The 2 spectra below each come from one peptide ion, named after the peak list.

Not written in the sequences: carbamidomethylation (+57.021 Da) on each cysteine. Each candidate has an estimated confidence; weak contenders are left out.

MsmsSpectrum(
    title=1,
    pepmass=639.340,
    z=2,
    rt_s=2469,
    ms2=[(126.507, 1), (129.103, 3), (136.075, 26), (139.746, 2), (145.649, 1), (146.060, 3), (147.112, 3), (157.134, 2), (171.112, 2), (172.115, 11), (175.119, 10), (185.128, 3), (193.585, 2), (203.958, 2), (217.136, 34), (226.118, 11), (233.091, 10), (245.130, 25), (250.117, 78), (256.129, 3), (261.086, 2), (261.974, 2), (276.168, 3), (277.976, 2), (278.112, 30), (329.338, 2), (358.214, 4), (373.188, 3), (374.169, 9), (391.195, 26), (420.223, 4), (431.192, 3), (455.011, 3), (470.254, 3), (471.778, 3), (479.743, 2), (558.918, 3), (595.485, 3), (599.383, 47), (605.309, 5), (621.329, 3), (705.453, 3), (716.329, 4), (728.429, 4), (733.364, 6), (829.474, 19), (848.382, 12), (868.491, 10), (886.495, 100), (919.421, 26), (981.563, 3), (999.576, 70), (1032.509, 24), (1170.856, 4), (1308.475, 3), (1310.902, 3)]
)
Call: NYLGTEPIITR at M+1
Est. probability: 0.90
Assigned peaks: {"imm(Y)": 136.075, "internal LG": 171.112, "y1": 175.119, "a2": 250.117, "b2-NH3": 261.086, "y2": 276.168, "b2": 278.112, "b3-H2O": 373.188, "b3-NH3": 374.169, "b3": 391.195, "b4-NH3": 431.192, "y5": 599.383, "y6": 728.429, "y7": 829.474, "y8-H2O": 868.491, "y8": 886.495, "y9-H2O": 981.563, "y9": 999.576}

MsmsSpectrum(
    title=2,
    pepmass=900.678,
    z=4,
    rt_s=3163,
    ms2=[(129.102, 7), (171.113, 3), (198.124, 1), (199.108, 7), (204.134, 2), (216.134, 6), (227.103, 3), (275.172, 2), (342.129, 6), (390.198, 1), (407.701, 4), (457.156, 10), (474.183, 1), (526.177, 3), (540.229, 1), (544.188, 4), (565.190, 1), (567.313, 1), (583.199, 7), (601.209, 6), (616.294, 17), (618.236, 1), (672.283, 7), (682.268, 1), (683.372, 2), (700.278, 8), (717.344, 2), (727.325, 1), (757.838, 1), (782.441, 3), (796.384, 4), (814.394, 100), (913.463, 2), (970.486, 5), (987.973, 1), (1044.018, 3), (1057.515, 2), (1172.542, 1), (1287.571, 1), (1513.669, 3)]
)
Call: SKPSSPVVSEKEFNLDDNIPEDDSGVPTPEDAGK
Est. probability: 0.90
Assigned peaks: {"y1-H2O": 129.102, "b2-H2O": 198.124, "b2-NH3": 199.108, "y2": 204.134, "b2": 216.134, "internal PE": 227.103, "y3": 275.172, "internal PED": 342.129, "y4": 390.198, "y8++": 407.701, "internal PEDD": 457.156, "internal PTPED": 540.229, "internal PEDDS": 544.188, "internal PSSPVV": 567.313, "internal PEDDSG": 601.209, "y6": 616.294, "b7": 683.372, "y7": 717.344, "b8": 782.441, "y8-H2O": 796.384, "y8": 814.394, "y9": 913.463, "y10": 970.486, "b19++": 1044.018, "y11": 1057.515, "y12": 1172.542, "y13": 1287.571, "y15": 1513.669}

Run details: The sample originates from Homo sapiens. The proteins had been digested by trypsin. Fragmentation method: HCD.